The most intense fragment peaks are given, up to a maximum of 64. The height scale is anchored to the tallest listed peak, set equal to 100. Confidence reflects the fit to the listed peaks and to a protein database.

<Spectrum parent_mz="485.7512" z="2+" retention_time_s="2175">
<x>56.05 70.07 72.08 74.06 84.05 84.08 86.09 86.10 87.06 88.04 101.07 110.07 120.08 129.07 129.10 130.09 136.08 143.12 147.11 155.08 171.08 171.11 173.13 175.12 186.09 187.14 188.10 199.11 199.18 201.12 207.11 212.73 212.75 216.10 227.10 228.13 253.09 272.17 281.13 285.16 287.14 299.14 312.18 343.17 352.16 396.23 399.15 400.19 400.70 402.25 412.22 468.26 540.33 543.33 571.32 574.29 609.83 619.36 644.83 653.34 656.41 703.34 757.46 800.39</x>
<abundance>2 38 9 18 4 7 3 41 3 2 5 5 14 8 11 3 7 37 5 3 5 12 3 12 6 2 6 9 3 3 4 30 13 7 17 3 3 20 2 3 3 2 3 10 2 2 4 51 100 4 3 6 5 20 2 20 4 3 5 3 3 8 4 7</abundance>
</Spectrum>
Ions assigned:
- 400.70: y7^2
- 86.10: imm. L/I
- 70.07: imm. P
- 143.12: a2
- 574.29: y5
- 227.10: internal-PE
- 171.11: b2
- 175.12: y1
- 199.11: internal-PE-28
- 703.34: y6
- 800.39: y7
- 402.25: y3
- 84.05: imm. E-18
- 399.15: internal-PEGD
- 228.13: internal-IN
- 87.06: imm. N
- 88.04: imm. D
Putative IDs:
  GIPEGDINR - secure
Modified residues: none
Chemical formula: C40H67N13O15
Calculated mass: 969.4880 Da
Error: -0.1 ppm
Explained intensity: 49%
Protein: Lupus La protein (CNAG_02301, J9VQ46)
Organism: Cryptococcus neoformans
Residues whose order the peaks leave open: G1-I2, G5-D6, I7-N8

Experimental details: Sample: Cryptococcus neoformans VNI. Sample details: strain: clinical isolate 2807 (VNI); material: cytoplasmic protein extract of yeast cells; medium: minimal medium. The proteins had been digested by trypsin. The mass spectrometer was Q Exactive HF.